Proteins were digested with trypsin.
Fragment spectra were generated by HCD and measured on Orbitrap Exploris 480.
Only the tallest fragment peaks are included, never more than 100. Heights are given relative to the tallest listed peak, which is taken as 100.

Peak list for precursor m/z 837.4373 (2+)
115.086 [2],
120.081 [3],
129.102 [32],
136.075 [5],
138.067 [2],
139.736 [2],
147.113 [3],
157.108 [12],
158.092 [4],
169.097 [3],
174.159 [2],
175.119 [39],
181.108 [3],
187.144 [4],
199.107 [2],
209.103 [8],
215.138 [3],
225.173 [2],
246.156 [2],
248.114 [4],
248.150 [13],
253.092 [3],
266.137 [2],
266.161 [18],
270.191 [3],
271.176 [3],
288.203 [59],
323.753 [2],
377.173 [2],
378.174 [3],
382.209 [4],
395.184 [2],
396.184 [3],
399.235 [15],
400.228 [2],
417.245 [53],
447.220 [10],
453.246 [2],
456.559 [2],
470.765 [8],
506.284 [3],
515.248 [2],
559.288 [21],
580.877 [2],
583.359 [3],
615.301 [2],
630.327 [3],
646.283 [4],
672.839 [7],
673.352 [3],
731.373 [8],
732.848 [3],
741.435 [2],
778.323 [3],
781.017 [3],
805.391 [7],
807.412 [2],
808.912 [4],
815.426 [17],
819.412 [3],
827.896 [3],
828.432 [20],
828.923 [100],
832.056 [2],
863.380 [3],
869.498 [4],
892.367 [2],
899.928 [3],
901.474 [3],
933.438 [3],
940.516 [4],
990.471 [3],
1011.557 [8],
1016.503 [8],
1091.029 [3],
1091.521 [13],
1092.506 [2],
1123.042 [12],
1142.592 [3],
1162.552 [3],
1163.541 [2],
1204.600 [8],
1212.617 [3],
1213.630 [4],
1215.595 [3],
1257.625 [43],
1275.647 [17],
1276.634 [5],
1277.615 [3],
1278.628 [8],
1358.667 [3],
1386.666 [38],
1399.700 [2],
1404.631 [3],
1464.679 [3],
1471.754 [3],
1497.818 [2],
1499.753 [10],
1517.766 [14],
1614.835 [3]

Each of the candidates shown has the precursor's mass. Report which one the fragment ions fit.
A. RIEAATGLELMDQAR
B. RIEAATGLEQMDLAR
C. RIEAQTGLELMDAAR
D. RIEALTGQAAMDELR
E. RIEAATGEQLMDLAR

Select D (RIEALTGQAAMDELR).

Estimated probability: 99%
Marked peaks: 157.108 (y1-H2O) | 158.092 (y1-NH3) | 175.119 (y1) | 187.144 (int LT-CO) | 215.138 (int LT) | 270.191 (b2) | 271.176 (y2-NH3) | 288.203 (y2) | 382.209 (b3-NH3) | 399.235 (b3) | 417.245 (y3) | 453.246 (b4-NH3) | 470.765 (b9^2) | 506.284 (b10^2) | 515.248 (y4-NH3) | 583.359 (b5) | 646.283 (y5-NH3) | 741.435 (b7) | 805.391 (y7) | 828.432 (precursor-H2O^2) | 828.923 (precursor-NH3^2) | 869.498 (b8) | 933.438 (y8) | 940.516 (b9) | 990.471 (y9) | 1011.557 (b10) | 1091.521 (y10) | 1142.592 (b11) | 1204.600 (y11) | 1257.625 (b12) | 1275.647 (y12) | 1358.667 (a13) | 1386.666 (b13) | 1471.754 (a14) | 1499.753 (b14) | 1517.766 (y14)